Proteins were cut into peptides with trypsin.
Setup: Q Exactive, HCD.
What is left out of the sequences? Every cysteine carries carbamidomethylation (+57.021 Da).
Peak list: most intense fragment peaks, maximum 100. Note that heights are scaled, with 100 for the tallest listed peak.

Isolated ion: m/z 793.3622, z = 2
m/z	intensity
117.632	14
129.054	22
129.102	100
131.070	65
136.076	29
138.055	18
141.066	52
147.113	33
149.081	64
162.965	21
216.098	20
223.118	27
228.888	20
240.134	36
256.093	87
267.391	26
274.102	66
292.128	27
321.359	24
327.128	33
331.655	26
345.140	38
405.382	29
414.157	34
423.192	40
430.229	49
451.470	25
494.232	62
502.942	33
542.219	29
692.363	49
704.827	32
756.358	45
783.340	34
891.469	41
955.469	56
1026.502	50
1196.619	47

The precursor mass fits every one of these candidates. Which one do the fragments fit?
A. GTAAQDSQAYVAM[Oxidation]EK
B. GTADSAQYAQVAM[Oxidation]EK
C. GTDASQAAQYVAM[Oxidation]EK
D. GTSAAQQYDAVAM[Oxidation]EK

Which one? C, GTDASQAAQYVAM[Oxidation]EK. The counts of b and y ions that match are 5 for A, 5 for B, 8 for C and 3 for D.

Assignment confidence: high
Assignments: y1-H2O (129.102); Y immonium (136.076); b2-H2O (141.066); y1 (147.113); int(SQ) (216.098); b3-H2O (256.093); b3 (274.102); int(QY) (292.128); b4-H2O (327.128); b4 (345.140); b5-H2O (414.157); y3 (423.192); y4-CH4SO (430.229); y4 (494.232); b6-H2O (542.219); y6-CH4SO (692.363); y6 (756.358); y8 (955.469); y9 (1026.502)